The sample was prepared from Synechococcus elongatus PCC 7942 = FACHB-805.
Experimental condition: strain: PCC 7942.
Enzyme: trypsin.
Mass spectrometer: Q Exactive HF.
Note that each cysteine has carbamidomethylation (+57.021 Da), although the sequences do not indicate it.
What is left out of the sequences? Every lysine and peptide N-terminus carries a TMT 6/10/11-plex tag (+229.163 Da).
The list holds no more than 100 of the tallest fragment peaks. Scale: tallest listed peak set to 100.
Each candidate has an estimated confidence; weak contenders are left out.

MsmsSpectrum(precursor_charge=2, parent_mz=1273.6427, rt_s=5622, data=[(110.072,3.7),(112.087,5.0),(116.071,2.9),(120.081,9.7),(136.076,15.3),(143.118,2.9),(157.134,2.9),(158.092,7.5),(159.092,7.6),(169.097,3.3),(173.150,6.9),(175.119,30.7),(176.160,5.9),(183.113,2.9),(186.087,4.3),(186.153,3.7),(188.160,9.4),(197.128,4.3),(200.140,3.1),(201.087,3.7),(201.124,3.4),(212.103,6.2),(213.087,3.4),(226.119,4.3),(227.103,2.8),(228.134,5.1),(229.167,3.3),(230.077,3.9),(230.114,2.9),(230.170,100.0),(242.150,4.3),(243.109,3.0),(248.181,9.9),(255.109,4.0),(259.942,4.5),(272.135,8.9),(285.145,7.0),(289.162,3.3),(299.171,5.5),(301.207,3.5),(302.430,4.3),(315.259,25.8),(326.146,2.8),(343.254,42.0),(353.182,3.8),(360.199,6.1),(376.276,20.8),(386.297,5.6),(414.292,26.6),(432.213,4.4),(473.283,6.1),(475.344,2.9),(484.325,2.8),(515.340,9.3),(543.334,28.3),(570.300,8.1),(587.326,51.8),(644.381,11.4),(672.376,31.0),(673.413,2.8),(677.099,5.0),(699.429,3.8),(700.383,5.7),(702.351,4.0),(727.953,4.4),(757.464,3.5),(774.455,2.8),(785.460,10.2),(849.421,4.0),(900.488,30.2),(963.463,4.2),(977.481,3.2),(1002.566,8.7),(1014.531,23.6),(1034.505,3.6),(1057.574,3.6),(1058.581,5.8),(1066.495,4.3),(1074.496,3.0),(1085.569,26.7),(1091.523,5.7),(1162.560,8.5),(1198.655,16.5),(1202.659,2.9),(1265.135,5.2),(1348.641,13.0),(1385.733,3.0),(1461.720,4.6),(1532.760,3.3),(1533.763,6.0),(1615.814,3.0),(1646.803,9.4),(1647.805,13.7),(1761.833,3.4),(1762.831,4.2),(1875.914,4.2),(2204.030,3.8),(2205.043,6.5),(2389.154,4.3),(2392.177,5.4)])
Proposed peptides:
1. LAEELDNAIWANQFDNLANR, almost certain, 99%
PTMs: only the fixed ones | Chemical formula: C109[13C]4H173N30[15N]O36 | Monoisotopic mass: 2545.2764 Da | Error: -2.2 ppm | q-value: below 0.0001 | Protein: cysteine synthase (Synpcc7942_0171, Q31RW6) | Residues: 178-197 | Organism: Synechococcus elongatus
Ion assignments:
230.170	cleaved tag
587.326	y5+
343.254	b1+
672.376	b4+
175.119	y1+
900.488	b6+
543.334	b3+
1085.569	b8+
414.292	b2+
315.259	a1+
1014.531	b7+
1198.655	b9+
1647.805	y14+ M+1
1348.641	y11+
644.381	a4+
785.460	b5+
120.081	immonium F
1646.803	y14+
515.340	a3+
272.135	y2-NH3+
1162.560	y10+
570.300	y5-NH3+
159.092	immonium W
158.092	y1-NH3+
2205.043	y19+ M+1
360.199	y3+
473.283	y4+
1533.763	y13+ M+1
1091.523	y9+
386.297	a2+
299.171	internal-NAI
1265.135	precursor-NH3++
228.134	internal-NL
112.087	immonium R-NH3
1461.720	y12+
186.087	internal-NA
1762.831	y15+ M+1
849.421	y7+
702.351	y6+
230.077	internal-DN
2204.030	y19+
201.087	internal-AE
1057.574	a8+
757.464	a5+
1761.833	y15+
289.162	y2+
1532.760	y13+
977.481	y8+
200.140	internal-NL-CO
243.109	internal-NQ
1074.496	y9-NH3+